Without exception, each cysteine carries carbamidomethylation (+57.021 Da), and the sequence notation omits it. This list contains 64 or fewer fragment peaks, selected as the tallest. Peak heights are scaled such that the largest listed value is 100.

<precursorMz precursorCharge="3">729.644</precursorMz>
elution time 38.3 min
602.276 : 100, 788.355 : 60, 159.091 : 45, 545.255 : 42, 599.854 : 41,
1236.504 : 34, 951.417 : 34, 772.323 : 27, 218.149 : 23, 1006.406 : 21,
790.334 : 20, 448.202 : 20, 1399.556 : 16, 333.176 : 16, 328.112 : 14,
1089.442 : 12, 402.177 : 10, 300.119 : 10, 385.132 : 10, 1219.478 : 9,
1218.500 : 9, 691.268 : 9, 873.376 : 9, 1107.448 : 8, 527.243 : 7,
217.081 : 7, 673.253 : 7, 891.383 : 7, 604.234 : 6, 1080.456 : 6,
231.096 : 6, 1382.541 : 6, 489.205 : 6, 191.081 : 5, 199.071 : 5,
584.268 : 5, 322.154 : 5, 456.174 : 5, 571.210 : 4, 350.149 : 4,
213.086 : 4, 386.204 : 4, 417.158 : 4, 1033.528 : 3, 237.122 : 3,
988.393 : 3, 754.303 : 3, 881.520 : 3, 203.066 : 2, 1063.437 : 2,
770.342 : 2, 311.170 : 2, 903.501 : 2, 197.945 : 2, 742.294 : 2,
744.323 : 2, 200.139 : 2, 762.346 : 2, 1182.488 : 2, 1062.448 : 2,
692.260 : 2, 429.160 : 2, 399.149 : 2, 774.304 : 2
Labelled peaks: 218.149: y2; 333.176: y3; 448.202: y4; 545.255: y5; 602.276: y6; 788.355: y7; 951.417: y8; 1080.456: y9; 402.177: b3; 489.205: b4; 604.234: b5; 691.268: b6; 790.334: b7; 891.383: b8; 1006.406: b9; 1107.448: b10; 1236.504: b11; 1399.556: b12; 200.139: y2-H2O; 527.243: y5-H2O; 584.268: y6-H2O; 770.342: y7-H2O; 1062.448: y9-H2O; 1063.437: y9-NH3; 673.253: b6-H2O; 772.323: b7-H2O; 873.376: b8-H2O; 988.393: b9-H2O; 1089.442: b10-H2O; 237.122: a2; 199.071: TD-H2O internal; 203.066: SD internal; 213.086: PN(+0.98) internal; 217.081: TD internal; 231.096: TE internal; 322.154: YW-CO internal; 328.112: PN(+0.98)D internal; 350.149: YW internal; 385.132: GPN(+0.98)D internal; 399.149: PN(+0.98)DA internal; 159.091: W immonium
Peptide call: TYHSDSVTDTEYWGPN(+0.98)DAK (prob. 0.99)
PTMs: deamidation on N16 | Theoretical neutral mass: 2185.9076 Da | Intensity explained: 83% | Bonds covered: 15 of 18 | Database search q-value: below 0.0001 | Precursor neutral mass: 2185.910 Da | Order taken from the database: T1-H3, A18-K19

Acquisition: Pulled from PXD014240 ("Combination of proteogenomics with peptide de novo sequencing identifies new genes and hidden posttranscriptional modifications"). The sample was prepared from Sordaria macrospora. Conditions of this sample: strain: R19027 (wild type); genotype: wild type; genome: PRJNA391581; material: mycelium; time: 7 days; medium: BMM liquid medium; method: trypsin digestion, pH 8. Protein digestion was performed with trypsin.